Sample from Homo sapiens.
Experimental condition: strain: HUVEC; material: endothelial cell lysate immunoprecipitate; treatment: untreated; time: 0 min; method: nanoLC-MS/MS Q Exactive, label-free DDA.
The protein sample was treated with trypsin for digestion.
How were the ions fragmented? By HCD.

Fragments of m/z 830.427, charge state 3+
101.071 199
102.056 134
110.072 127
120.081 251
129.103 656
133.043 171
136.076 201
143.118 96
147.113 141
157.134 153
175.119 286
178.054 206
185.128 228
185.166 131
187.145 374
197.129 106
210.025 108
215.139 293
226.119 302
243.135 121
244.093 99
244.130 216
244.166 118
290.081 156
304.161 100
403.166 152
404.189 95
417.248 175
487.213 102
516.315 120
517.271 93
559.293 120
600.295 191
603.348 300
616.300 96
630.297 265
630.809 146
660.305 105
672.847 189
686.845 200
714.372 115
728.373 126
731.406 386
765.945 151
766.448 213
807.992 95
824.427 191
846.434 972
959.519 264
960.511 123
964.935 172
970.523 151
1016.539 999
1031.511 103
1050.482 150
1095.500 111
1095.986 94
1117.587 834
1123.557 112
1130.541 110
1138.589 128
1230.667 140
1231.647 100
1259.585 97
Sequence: DKNELKEIC(cam)ELTGIDQSVLER [99%]
PTMs: carbamidomethylation on C9 | Chemical formula: C104H177N29O39S | Share of listed intensity explained: 65% | Bond coverage: 16 of 20 | From protein: Unconventional myosin-Ib (MYO1B, O43795) | Position in protein: 302-322 | Precursor neutral mass: 2488.259 Da | Order not fixed by the main ion series: D1-K2, N3-E4, K6-I8
Assignments:
mz,ion
101.071,Q immonium
102.056,E immonium
133.043,C(cam) immonium
175.119,y1
187.145,internal LT-CO
197.129,internal LT-H2O
215.139,internal LT
226.119,b2-H2O
243.135,internal EL
244.093,internal NE
244.130,b2
290.081,internal C(cam)E
304.161,y2
403.166,internal EIC(cam)
417.248,y3
487.213,b4
516.315,y4
559.293,y10 2+
600.295,b5
603.348,y5
630.297,b10 2+
686.845,b11 2+
714.372,y6-NH3
728.373,b12-H2O 2+
731.406,y6
824.427,parent-H2O 3+
846.434,y7
959.519,y8
970.523,b8
1016.539,y9
1117.587,y10
1123.557,y19 2+
1130.541,b9
1230.667,y11
1259.585,b10